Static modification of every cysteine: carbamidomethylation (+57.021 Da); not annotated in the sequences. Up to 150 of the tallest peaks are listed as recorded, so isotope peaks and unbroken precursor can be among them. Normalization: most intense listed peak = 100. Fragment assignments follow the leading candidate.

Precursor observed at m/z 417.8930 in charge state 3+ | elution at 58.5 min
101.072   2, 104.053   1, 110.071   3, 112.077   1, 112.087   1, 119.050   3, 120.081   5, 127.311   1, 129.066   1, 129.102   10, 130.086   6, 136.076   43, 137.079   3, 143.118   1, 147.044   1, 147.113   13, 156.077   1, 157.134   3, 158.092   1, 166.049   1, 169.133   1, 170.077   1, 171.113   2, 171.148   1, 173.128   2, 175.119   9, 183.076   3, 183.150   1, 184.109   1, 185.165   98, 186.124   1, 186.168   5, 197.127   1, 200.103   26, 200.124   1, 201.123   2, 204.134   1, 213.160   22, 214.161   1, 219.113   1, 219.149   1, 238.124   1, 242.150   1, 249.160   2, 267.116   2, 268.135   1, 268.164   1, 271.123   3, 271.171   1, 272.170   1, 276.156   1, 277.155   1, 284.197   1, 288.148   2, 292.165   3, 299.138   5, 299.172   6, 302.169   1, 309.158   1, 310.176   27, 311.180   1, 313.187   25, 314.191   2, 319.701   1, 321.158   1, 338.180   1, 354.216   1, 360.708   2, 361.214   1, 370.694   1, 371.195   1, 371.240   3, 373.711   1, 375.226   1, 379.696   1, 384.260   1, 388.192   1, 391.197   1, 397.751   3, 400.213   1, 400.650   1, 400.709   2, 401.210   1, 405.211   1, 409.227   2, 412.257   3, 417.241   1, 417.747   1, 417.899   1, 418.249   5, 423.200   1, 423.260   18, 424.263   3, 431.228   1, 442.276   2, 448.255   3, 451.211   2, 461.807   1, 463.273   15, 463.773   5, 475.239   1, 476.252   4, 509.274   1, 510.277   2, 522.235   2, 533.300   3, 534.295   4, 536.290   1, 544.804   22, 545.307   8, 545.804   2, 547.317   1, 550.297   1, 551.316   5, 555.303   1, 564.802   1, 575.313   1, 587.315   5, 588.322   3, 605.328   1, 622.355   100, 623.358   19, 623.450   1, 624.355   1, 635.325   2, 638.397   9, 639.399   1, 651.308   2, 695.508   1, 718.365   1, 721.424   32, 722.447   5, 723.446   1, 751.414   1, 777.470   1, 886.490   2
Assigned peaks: [(175.119, "y1"), (371.240, "y3"), (186.124, "y3++"), (442.276, "y4"), (638.397, "y6"), (319.701, "y6++"), (397.751, "y7++"), (463.273, "y8++"), (544.804, "y9++"), (158.092, "y1-NH3"), (354.216, "y3-NH3"), (424.263, "y4-H2O"), (777.470, "y7-NH3"), (536.290, "y9-NH3++"), (299.138, "a2"), (104.053, "immonium M"), (112.087, "immonium R-NH3"), (136.076, "immonium Y"), (137.079, "immonium Y isotope"), (463.773, "y8++ isotope"), (545.307, "y9++ isotope"), (545.804, "y9++ 2nd isotope"), (639.399, "y6 isotope")]
Candidates, best first:
1) YYMRPVAPVR, probability 99%
Modifications: none | Chemical formula: C58H90N16O13S | Mass error: -1.8 ppm | Bond coverage: 7 of 9 | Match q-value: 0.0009 | Organism: Mus musculus
Probable second peptide in the scan: LVAQLYK, charge 2, m/z 417.76; its peaks: y1 147.113, b2 213.160, b3 284.197, y2 310.176, b4 412.257, y3 423.260, y4 551.316, y5 622.355, y6 721.424

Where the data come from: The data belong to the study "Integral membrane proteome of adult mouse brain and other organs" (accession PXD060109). Biological source: Mus musculus. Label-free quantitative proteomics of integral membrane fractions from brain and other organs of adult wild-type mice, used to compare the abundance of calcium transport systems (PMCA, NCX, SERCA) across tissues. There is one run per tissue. Recorded for this sample: genotype: wild type; material: kidney; extract: integral membrane fraction (carbonate-extracted); time: adult. Digested with trypsin.